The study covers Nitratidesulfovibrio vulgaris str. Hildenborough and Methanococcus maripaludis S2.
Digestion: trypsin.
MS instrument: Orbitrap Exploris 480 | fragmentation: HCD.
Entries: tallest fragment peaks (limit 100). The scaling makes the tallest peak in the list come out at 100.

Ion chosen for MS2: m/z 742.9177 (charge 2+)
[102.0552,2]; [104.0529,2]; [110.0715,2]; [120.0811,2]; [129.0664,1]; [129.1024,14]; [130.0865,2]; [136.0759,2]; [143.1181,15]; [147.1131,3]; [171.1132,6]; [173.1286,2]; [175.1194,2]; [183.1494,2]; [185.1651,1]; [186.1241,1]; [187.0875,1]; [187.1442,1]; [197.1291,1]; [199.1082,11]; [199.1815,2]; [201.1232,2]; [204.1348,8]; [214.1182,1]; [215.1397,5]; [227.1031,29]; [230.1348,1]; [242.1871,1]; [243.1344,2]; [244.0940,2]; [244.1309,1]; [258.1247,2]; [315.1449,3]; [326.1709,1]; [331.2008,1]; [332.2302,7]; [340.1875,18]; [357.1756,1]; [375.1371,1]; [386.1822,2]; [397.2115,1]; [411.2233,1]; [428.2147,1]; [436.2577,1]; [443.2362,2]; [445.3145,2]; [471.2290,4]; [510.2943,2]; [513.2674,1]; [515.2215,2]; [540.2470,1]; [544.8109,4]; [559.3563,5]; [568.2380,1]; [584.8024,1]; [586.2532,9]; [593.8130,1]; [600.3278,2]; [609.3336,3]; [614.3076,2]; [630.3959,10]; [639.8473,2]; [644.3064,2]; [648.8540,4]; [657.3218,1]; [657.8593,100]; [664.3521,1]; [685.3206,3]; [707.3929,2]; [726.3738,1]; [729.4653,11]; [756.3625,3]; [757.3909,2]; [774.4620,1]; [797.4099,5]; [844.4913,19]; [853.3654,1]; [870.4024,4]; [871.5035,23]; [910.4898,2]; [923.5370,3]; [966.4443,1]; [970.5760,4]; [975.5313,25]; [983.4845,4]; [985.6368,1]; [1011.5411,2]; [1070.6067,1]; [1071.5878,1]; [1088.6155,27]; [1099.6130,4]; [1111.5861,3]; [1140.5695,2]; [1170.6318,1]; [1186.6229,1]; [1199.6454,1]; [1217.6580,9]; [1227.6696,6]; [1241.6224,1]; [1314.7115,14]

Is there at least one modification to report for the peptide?
None to report.

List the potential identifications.
AVPELMDVANIKGK [firm]

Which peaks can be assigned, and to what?
657.8593	y12++
227.1031	internal PE
1088.6155	y10
975.5313	y9
844.4913	y8
340.1875	internal PEL
143.1181	a2
1314.7115	y12
129.1024	y1-H2O
729.4653	y7
199.1082	internal PE-CO
630.3959	y6
1217.6580	y11
586.2532	internal PELMD
204.1348	y2
332.2302	y3
171.1132	b2
559.3563	y5
648.8540	y12-H2O++
544.8109	y10++
471.2290	internal PELM
147.1131	y1
609.3336	y11++
685.3206	internal PELMDV
756.3625	b7
707.3929	y13++
445.3145	y4
130.0865	y1-NH3
102.0552	imm. E
600.3278	y11-H2O++
510.2943	b5
104.0529	imm. M
326.1709	internal VPE
197.1291	internal VP
1071.5878	y10-NH3
397.2115	b4
1199.6454	y11-H2O
186.1241	y2-H2O
242.1871	internal IK
1070.6067	y10-H2O
Probably co-isolated: ELTETLATEYSVK (2+), giving b2 243.1344, y6 726.3738, y7 797.4099, y8 910.4898, y9 1011.5411, y11 1241.6224